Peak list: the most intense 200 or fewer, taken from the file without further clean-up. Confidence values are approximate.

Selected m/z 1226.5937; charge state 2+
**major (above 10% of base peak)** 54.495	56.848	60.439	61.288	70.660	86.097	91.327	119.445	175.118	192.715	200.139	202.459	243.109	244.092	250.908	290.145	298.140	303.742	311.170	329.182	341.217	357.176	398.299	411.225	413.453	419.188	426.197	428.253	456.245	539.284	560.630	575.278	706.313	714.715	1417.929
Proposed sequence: N(+0.98)GALVSINQGQTTNYAIMGVEDR, probability 85% or another sequence or form, probability 15%
PTMs: deamidation on N1; Chemical formula: C102H166N30O38S; Share of listed intensity explained: 54%; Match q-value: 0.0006; From protein: Large ribosomal subunit assembly factor BipA (bipA, A0A3F3H0F6); Location: 492-514; Precursor neutral mass: 2451.173 Da; Residues the ladder does not order: N1-A3, S6-I17, G19-V20
Ions assigned:
175.12 → y1
290.15 → y2
419.19 → y3
575.28 → y5
706.31 → y6
244.09 → b3
357.18 → b4
456.25 → b5
329.18 → a4
428.25 → a5
243.11 → internal NQ
341.22 → internal GALV
86.10 → imm. L/I

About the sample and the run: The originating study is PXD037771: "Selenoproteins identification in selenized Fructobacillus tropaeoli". The specimen is from Fructobacillus tropaeoli. Sample conditions: strain: CRL 2034; material: cell-free extract; medium: MRSf; time: 24 h growth; extract: size-exclusion chromatography selenium peak fraction, trypsin digest. Digest: trypsin. Precursors were fragmented using HCD; instrument: Q Exactive HF.